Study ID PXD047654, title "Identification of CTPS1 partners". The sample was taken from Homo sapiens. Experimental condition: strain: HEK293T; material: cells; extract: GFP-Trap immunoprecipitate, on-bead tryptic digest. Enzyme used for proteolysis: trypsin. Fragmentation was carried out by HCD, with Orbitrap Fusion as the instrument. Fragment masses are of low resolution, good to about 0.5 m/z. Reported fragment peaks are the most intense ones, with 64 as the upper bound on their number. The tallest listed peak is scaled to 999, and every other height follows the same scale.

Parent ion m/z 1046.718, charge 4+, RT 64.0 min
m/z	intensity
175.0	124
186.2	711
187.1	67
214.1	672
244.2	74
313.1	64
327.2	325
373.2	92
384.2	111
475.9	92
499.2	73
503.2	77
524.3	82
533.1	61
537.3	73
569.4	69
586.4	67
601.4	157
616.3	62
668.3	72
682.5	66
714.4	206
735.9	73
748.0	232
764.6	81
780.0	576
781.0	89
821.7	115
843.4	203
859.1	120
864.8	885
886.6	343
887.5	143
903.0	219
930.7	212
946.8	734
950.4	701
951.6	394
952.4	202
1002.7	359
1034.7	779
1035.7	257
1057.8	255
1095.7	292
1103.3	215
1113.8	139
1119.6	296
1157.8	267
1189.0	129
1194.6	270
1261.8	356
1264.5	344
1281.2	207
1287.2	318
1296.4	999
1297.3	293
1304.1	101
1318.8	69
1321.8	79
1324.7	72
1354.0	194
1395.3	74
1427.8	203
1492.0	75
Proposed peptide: NVLGW[Oxidation]QDANSTEFDPTTSHPVVVDMPEHNPGQM[Oxidation]GGTMR
Match confidence: very low
Could also be: NVLGW[Oxidation]QDANSTEFDPTTSHPVVVDMPEHNPGQMGGTM[Oxidation]R - very low
The peaks do not settle the modification site.
Matched peaks, assuming the first:
175.0	y1
186.2	a2
214.1	b2
327.2	b3
384.2	b4
475.9	y9++
503.2	y5-H2O
533.1	y10++
569.4	b5-NH3
586.4	b5
601.4	y11++
668.3	y6
714.4	b6
735.9	y20+++
780.0	y14++
864.8	y24+++
903.0	y25+++
950.4	y9
951.6	y9 isotope
1034.7	y19++
1057.8	y29+++
1095.7	y30+++
1103.3	y20++
1119.6	y31+++
1296.4	y24++
1354.0	y25++
1427.8	y13 or b26++